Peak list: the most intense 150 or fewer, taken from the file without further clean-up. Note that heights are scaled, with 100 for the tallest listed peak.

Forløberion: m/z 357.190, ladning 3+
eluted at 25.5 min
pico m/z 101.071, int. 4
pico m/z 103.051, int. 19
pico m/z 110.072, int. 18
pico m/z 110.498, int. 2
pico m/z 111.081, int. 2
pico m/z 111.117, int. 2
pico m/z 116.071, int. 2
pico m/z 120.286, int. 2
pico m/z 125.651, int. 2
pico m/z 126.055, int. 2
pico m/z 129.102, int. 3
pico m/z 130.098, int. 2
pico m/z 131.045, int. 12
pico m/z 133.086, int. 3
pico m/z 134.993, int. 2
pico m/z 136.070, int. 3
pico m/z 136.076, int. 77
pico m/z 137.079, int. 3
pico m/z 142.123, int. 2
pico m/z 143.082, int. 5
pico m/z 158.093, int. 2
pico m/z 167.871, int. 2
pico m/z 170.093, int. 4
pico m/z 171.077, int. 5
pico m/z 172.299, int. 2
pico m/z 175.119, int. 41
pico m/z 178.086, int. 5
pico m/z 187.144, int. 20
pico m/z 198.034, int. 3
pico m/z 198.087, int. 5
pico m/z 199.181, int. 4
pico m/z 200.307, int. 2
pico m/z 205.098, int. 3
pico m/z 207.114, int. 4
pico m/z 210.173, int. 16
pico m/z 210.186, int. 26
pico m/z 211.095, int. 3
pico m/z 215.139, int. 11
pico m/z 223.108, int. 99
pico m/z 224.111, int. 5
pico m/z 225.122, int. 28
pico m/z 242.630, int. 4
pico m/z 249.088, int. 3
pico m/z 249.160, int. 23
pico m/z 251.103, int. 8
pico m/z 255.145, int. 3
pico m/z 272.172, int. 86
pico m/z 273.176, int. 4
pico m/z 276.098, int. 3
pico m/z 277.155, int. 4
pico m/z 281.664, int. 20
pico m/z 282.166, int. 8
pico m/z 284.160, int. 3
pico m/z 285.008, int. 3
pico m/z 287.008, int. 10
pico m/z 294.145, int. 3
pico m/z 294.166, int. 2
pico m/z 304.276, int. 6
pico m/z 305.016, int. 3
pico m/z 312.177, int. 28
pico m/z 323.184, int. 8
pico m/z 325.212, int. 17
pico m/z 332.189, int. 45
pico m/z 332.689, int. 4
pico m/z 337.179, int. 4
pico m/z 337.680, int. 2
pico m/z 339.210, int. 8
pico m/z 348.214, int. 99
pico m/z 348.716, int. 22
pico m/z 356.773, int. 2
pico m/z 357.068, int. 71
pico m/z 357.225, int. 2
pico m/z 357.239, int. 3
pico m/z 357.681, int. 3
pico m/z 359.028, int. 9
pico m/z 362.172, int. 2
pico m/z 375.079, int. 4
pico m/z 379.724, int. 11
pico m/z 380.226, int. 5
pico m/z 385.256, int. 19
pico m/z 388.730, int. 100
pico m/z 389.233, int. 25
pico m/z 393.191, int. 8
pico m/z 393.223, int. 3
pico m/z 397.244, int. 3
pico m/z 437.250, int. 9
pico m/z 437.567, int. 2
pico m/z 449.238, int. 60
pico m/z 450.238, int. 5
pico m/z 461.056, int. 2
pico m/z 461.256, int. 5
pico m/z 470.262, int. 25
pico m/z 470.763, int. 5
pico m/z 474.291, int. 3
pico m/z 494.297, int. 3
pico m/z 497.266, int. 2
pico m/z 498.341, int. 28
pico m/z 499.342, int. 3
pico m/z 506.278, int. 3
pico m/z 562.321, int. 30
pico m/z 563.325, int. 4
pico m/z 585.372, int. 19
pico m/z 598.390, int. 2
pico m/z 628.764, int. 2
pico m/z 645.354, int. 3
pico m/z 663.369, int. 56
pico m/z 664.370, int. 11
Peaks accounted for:
| m/z | ion |
|---|---|
| 103.05 | a1 |
| 110.07 | immonium H |
| 131.05 | b1 |
| 136.08 | immonium Y |
| 137.08 | immonium Y isotope |
| 158.09 | y1-NH3 |
| 175.12 | y1 |
| 187.14 | int. LT-CO |
| 215.14 | int. LT |
| 225.12 | y3++ |
| 249.16 | int. YL-CO |
| 276.10 | b2-H2O |
| 277.16 | int. YL |
| 281.66 | y4++ |
| 282.17 | y4++ isotope |
| 294.17 | y2-H2O |
| 312.18 | y2 |
| 323.18 | y5-H2O++ |
| 332.19 | y5++ |
| 332.69 | y5++ isotope |
| 379.72 | y6-H2O++ |
| 380.23 | y6-H2O++ isotope |
| 388.73 | y6++ |
| 389.23 | y6++ isotope |
| 449.24 | y3 |
| 450.24 | y3 isotope |
| 461.26 | y7-H2O++ |
| 470.26 | y7++ |
| 470.76 | y7++ isotope |
| 562.32 | y4 |
| 563.33 | y4 isotope |
| 645.35 | y5-H2O |
| 663.37 | y5 |
| 664.37 | y5 isotope |
Peptide: [Carbamyl]-SYLTIHHR
How sure: 99%
Mods: carbamylation on the N-terminus
Theoretical neutral mass: 1068.5465 Da
Bonds covered: 7 of 7
Neutral mass: 1068.548 Da
Order not fixed by the main ion series: none

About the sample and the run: The sample under study is from Homo sapiens. Conditions of this sample: strain: U2OS; material: cells; method: Q Exactive HF; fraction: F4. The proteins were cleaved with trypsin. Peptide fragmentation: HCD.